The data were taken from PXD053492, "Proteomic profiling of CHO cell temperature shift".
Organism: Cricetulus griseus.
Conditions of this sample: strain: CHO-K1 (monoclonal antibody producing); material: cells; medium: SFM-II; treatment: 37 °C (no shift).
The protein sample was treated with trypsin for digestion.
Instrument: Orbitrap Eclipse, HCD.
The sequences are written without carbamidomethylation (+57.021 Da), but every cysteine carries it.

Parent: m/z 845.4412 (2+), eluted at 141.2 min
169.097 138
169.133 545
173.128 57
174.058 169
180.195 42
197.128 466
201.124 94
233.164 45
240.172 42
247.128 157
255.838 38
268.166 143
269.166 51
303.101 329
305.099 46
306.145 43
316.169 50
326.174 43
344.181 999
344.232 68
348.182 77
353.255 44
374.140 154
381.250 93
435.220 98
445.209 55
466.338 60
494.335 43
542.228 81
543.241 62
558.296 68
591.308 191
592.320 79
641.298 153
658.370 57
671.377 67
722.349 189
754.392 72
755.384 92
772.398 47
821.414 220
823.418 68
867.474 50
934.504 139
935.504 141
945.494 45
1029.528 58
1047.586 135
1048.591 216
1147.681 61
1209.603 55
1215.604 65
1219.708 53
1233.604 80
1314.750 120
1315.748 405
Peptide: MALELLTQEFGIPVE (99%)
Modifications: none | Monoisotopic mass: 1688.8695 Da | Error: -1.0 ppm | Matched intensity: 23% | Source protein: Alanine--tRNA ligase (Aars1, G3IG23) | Cleavage: one end was not made by the enzyme
Fragment matches: y2+ = 247.128; y3+ = 344.181; b3+ = 316.169; b4+ = 445.209; b5+ = 558.296; b6+ = 671.377; b9+ = 1029.528; y3-H2O+ = 326.174; b11-H2O+ = 1215.604; int. GIP = 268.166